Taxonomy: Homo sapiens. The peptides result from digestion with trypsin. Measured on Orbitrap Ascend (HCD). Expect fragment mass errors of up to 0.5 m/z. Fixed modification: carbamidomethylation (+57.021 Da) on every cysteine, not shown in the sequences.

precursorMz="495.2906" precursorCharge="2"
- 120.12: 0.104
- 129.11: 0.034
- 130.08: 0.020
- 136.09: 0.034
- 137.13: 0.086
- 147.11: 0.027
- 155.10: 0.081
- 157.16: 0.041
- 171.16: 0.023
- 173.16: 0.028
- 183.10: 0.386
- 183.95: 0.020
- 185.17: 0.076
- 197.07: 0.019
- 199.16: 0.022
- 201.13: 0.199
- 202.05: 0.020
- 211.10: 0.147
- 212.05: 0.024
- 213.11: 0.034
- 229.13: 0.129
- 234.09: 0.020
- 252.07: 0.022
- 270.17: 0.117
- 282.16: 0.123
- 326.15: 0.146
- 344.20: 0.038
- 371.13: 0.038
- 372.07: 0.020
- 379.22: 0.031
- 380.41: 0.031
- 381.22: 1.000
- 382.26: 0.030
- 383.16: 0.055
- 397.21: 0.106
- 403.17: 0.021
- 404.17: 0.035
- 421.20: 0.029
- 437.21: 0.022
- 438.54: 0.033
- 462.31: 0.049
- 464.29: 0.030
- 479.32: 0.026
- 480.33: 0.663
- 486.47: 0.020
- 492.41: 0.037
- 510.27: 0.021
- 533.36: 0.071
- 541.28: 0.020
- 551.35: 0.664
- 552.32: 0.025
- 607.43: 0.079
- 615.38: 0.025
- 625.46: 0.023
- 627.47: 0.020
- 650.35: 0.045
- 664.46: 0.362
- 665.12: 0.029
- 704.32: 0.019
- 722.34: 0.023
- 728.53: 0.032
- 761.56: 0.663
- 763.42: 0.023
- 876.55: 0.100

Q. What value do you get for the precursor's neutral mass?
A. 988.567 Da, i.e. (m/z − 1.00728) × 2.

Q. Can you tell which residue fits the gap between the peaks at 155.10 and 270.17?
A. Delta = 115.07; match: aspartate (D) (residue mass 115.03).

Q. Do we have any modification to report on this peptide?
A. Yes; a heavy SILAC label on K9.

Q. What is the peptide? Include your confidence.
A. IDPLAPLDK[Label:13C(6)15N(2)]
ID confidence: almost certain

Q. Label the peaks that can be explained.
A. 137.13 y1-H2O+; 155.10 y1+; 201.13 a2+; 211.10 b2-H2O+; 229.13 b2+; 252.07 y2-H2O+; 270.17 y2+; 326.15 b3+; 381.22 y7++; 383.16 y3+; 421.20 b4-H2O+; 462.31 y4-H2O+; 480.33 y4+; 510.27 b5+; 533.36 y5-H2O+; 551.35 y5+; 552.32 y5+ M+1; 607.43 b6+; 664.46 y6+; 761.56 y7+; 876.55 y8+